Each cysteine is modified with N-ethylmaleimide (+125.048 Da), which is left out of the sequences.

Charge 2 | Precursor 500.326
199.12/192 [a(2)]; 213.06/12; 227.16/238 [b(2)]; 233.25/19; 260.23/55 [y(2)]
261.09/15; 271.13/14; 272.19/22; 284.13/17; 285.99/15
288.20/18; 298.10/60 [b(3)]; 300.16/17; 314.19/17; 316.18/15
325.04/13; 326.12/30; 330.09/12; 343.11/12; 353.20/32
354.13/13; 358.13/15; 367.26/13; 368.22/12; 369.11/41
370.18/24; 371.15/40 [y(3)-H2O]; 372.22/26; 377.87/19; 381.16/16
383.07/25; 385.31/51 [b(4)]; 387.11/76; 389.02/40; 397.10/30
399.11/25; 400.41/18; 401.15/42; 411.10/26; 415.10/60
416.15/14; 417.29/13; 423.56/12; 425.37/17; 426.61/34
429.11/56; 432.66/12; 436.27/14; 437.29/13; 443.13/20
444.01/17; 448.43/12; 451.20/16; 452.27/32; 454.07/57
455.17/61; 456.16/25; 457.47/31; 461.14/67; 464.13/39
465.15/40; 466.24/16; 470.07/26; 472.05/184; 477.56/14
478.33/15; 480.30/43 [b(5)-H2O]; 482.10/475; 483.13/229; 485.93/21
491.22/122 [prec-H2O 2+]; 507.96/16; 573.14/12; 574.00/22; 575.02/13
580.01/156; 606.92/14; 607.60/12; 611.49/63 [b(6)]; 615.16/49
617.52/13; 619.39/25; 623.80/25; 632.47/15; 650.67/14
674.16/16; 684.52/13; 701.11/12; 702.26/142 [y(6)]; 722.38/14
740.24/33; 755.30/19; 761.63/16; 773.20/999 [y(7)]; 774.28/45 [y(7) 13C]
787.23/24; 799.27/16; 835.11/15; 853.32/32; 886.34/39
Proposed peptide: LLASLLEIK (prob. 0.99)
Chemical formula: C47H86N10O13
Monoisotopic mass: 998.6376 Da
Matched intensity: 40%
Backbone bonds with an ion: 5 of 8
Order taken from the database: I8-K9

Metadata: The digestion used trypsin. MS instrument: Orbitrap Fusion Lumos | fragmentation: CID. Fragments were measured at unit resolution, so match them within 0.5 m/z.